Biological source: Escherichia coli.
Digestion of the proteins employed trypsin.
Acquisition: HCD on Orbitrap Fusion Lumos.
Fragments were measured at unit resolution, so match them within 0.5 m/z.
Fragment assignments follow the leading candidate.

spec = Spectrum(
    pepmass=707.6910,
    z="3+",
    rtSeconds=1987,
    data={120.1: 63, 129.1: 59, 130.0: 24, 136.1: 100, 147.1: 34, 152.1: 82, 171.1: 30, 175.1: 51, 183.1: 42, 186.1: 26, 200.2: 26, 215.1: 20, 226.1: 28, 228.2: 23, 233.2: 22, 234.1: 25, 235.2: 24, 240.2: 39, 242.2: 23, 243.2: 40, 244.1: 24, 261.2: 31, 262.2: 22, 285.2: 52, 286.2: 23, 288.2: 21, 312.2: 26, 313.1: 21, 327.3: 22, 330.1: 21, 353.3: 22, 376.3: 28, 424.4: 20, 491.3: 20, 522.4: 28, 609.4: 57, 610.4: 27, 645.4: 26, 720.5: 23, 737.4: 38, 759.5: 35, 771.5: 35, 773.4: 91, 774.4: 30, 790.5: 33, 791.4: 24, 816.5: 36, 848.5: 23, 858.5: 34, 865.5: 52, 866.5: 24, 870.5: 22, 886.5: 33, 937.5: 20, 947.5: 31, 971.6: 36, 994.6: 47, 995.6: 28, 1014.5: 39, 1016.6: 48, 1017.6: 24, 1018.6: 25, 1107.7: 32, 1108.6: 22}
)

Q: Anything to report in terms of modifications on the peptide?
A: None to report.

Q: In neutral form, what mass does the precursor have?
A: 2120.051 Da, which is the difference m/z − 1.00728 multiplied by 3.

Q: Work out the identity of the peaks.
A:
m/z 175.1: y1
m/z 288.2: y2
m/z 522.4: y4
m/z 609.4: y5
m/z 737.4: y6
m/z 865.5: y7
m/z 994.6: y8
m/z 1107.7: y9
m/z 645.4: b5
m/z 773.4: b6
m/z 886.5: b7
m/z 1014.5: b8
m/z 848.5: y7-NH3
m/z 120.1: imm F
m/z 610.4: y5 isotope
m/z 774.4: b6 isotope
m/z 866.5: y7 isotope
m/z 995.6: y8 isotope
m/z 1108.6: y9 isotope

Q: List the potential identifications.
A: EREETQIQLEQQSSFLR [99%]

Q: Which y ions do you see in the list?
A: y1, y2, y4, y5, y6, y7, y8 and y9.

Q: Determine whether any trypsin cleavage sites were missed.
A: Yes: after R2 (1 in all).